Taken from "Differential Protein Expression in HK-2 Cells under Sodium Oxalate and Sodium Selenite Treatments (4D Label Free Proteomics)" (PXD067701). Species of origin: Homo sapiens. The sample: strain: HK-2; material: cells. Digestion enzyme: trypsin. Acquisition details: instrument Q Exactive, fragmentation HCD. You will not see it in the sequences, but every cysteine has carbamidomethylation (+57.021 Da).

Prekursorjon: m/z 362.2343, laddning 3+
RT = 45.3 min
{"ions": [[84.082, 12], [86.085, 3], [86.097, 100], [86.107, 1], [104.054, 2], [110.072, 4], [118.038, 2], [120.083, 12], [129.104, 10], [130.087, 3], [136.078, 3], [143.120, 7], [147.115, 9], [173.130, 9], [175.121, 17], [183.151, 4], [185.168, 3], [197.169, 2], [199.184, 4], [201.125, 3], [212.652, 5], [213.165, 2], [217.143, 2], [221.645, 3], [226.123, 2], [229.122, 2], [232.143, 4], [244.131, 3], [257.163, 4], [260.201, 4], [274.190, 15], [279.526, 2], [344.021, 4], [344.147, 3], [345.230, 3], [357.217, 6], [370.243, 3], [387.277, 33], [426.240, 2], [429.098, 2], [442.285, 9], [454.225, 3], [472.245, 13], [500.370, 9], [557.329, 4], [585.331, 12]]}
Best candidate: KDIDILIVR
Est. probability: 0.99
Could also be: none
Mods: none; Calculated mass: 1083.6652 Da; Bond coverage: 7 of 8; Species: Homo sapiens; Neutral mass: 1083.681 Da; Peptide ends: one end was not made by the enzyme; Stretches of unproven order: K1-D2
Peak assignments: Imm-L/I (86.097), y3 (387.277), y1 (175.121), y2 (274.190), b4 (472.245), b5 (585.331), Imm-K-NH3 (84.082), y4 (500.370), b3 (357.217), y2-NH3 (257.163), int. DI-CO (201.125), b2 (244.131), int. DID (344.147), y3-NH3 (370.243), b2-H2O (226.123), int. DI (229.122)